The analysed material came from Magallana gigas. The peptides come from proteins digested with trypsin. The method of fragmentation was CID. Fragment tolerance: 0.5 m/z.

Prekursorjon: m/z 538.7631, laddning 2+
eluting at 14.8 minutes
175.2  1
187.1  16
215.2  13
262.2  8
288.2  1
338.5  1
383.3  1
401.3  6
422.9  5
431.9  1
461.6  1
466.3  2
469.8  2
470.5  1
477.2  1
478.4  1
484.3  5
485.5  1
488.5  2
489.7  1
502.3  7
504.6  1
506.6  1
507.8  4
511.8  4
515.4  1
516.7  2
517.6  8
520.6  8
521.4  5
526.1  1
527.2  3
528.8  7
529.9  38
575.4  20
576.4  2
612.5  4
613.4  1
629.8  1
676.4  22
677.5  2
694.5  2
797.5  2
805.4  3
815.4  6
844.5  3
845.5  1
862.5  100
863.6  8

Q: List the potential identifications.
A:
  TIGETPTDSR - 99%

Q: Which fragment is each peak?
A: 187.1: a2, 215.2: b2, 262.2: y2, 401.3: b4, 422.9: y8-H2O++, 484.3: b5-H2O, 485.5: b5-H2O isotope, 502.3: b5, 529.9: precursor-H2O++, 575.4: y5, 576.4: y5 isotope, 676.4: y6, 677.5: y6 isotope, 805.4: y7, 815.4: b8, 844.5: y8-H2O, 845.5: y8-H2O isotope, 862.5: y8, 863.6: y8 isotope

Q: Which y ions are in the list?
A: y2, y5, y6, y7 and y8.

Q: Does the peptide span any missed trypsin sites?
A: Zero missed sites.

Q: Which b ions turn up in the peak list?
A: b2, b4, b5 and b8.

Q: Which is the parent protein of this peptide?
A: Peptidyl-prolyl cis-trans isomerase (A0A8W8IB78), residues 194 to 203 (not unique: other genes encoding it, 5).